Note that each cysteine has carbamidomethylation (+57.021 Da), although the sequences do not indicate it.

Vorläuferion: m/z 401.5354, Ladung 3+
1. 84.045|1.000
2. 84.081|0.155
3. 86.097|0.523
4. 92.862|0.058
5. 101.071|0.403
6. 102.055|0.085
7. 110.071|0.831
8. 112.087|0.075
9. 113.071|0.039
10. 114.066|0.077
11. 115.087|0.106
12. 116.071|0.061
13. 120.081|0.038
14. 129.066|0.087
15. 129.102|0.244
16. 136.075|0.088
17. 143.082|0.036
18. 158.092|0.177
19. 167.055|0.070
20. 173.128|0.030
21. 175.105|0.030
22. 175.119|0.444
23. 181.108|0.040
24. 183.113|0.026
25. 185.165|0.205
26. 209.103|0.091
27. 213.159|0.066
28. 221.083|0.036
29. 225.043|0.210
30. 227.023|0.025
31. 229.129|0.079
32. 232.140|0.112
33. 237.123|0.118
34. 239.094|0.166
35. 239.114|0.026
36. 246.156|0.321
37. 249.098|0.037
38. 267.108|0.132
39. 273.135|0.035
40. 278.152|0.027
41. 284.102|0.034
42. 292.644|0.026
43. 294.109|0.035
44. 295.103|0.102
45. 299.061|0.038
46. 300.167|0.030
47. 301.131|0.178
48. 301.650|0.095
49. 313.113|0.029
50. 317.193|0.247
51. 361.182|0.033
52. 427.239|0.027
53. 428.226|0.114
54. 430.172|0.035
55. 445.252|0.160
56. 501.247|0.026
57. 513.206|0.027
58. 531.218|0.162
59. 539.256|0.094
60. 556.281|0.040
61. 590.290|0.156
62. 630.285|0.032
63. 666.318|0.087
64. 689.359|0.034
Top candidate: TYHEVQQAAR (confidence 99%)
Modified residues: none | Chemical formula: C51H79N17O17 | Calculated mass: 1201.5840 Da | Precursor error: +0.3 ppm | Share of listed intensity explained: 54% | Bonds covered: 6 of 9 | Precursor neutral mass: 1201.584 Da | Order taken from the database: T1-E4
Peak labels:
| m/z | ion |
|---|---|
| 84.045 | immonium E-H2O |
| 101.071 | immonium Q |
| 102.055 | immonium E |
| 110.071 | immonium H |
| 112.087 | immonium R-NH3 |
| 136.075 | immonium Y |
| 158.092 | y1-NH3 |
| 175.119 | y1 |
| 229.129 | y2-NH3 |
| 237.123 | a2 |
| 246.156 | y2 |
| 300.167 | y3-NH3 |
| 317.193 | y3 |
| 427.239 | y4-H2O |
| 428.226 | y4-NH3 |
| 430.172 | int YHE |
| 445.252 | y4 |
| 513.206 | b4-H2O |
| 531.218 | b4 |
| 556.281 | y5-NH3 |
| 630.285 | b5 |

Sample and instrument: Recorded for this sample: organism: bioreactor microbial community (Methylocystis, Pseudoxanthomonas, Meiothermus); treatment: methane with selenate as electron acceptor. Proteins were digested with trypsin. These are HCD spectra acquired on Q Exactive Plus.